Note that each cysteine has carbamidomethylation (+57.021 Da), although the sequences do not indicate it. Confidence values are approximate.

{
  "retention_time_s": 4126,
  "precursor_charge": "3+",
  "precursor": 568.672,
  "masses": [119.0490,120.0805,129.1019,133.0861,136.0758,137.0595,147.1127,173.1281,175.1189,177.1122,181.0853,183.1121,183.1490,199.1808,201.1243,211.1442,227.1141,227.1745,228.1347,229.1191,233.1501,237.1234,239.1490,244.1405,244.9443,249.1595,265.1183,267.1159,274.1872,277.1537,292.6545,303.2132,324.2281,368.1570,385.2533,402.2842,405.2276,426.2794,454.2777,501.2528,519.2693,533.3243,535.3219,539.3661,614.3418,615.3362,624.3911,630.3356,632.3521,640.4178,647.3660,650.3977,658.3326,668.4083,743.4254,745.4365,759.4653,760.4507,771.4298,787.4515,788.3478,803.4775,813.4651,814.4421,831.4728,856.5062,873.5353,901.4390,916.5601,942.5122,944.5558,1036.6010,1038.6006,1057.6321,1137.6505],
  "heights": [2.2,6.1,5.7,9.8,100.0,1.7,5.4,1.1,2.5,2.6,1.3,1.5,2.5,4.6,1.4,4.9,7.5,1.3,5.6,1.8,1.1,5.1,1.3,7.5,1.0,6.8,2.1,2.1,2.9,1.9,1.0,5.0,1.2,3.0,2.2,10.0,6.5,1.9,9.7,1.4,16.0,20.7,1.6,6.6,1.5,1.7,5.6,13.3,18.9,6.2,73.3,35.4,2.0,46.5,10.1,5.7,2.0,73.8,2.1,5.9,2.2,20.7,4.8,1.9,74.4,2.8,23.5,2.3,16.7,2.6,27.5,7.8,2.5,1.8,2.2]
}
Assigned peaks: 129.1019 y1-H2O, 136.0758 imm(Y), 147.1127 y1, 183.1490 int(PL-CO), 199.1808 int(LL-CO), 211.1442 int(PL), 227.1141 b2-NH3, 227.1745 int(LL), 228.1347 int(LN), 237.1234 int(TY-CO), 244.1405 b2, 249.1595 int(YI-CO), 265.1183 int(TY), 277.1537 int(YI), 303.2132 y2, 324.2281 int(PLL), 385.2533 y3-NH3, 402.2842 y3, 426.2794 a4, 454.2777 b4, 501.2528 int(NMVR), 533.3243 y4, 630.3356 y5-NH3, 640.4178 a6, 647.3660 y5, 650.3977 b6-H2O, 668.4083 b6, 743.4254 y6-NH3, 760.4507 y6, 803.4775 a7, 813.4651 b7-H2O, 814.4421 b7-NH3, 831.4728 b7, 856.5062 y7-NH3, 873.5353 y7, 916.5601 a8, 944.5558 b8, 1036.6010 y8, 1057.6321 b9, 1137.6505 y9
Peptide call: SRPLLTYILNMVRK
Confidence in the match: firm
Modifications: none
Chemical formula: C77H134N22O19S
Monoisotopic mass: 1702.9916 Da
Share of listed intensity explained: 83%
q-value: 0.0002

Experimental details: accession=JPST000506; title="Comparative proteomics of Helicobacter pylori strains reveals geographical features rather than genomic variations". Experimental condition: organism: Helicobacter pylori. The protein sample was treated with trypsin for digestion.